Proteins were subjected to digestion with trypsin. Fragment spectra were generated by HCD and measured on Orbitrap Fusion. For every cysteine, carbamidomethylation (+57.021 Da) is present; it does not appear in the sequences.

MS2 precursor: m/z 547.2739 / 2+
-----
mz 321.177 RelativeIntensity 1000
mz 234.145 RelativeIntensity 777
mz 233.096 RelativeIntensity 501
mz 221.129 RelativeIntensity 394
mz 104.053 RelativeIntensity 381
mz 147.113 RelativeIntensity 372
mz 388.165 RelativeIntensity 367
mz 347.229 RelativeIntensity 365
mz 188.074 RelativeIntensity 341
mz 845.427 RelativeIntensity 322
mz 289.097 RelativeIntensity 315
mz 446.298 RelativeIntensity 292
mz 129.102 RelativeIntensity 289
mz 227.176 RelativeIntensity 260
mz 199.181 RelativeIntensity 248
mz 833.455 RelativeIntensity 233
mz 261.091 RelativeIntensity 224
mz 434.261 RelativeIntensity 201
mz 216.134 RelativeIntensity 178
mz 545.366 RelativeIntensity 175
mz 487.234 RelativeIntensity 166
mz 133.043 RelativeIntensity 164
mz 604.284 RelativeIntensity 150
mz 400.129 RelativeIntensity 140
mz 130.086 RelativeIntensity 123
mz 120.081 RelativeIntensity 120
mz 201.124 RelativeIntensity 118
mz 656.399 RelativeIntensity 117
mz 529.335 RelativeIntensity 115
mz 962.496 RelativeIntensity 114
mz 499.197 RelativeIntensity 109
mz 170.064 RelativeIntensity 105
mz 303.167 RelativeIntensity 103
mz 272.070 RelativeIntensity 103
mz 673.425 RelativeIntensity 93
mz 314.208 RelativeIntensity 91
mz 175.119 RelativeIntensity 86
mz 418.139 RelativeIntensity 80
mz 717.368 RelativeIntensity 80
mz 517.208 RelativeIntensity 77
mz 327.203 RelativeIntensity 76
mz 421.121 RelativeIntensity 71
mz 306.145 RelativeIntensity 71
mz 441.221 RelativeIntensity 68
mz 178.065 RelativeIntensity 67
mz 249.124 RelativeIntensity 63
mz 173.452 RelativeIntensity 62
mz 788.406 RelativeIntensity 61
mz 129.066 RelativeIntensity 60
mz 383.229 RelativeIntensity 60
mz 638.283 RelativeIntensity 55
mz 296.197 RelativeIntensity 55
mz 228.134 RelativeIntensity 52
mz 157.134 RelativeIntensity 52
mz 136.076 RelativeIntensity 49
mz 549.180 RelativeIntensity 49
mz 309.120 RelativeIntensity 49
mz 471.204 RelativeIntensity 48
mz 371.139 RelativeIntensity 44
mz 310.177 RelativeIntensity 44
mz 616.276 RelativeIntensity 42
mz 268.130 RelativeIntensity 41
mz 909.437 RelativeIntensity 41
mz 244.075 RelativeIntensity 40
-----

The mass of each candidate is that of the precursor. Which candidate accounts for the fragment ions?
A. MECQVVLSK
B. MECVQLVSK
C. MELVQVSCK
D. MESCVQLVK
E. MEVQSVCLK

Best fit: A

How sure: 99%
Labelled peaks:
y1	147.113
y2	234.145
y3	347.229
y4	446.298
y5	545.366
y6	673.425
y7	833.455
y8	962.496
b2	261.091
b3	421.121
b4	549.180
y1-18	129.102
y1-17	130.086
y2-18	216.134
y6-17	656.399
a2	233.096
internal QVV	327.203
internal CQV	388.165
internal ECQ-18	400.129
internal ECQ	418.139
internal CQVV	487.234
internal ECQV	517.208
immonium M	104.053
immonium C(cam)	133.043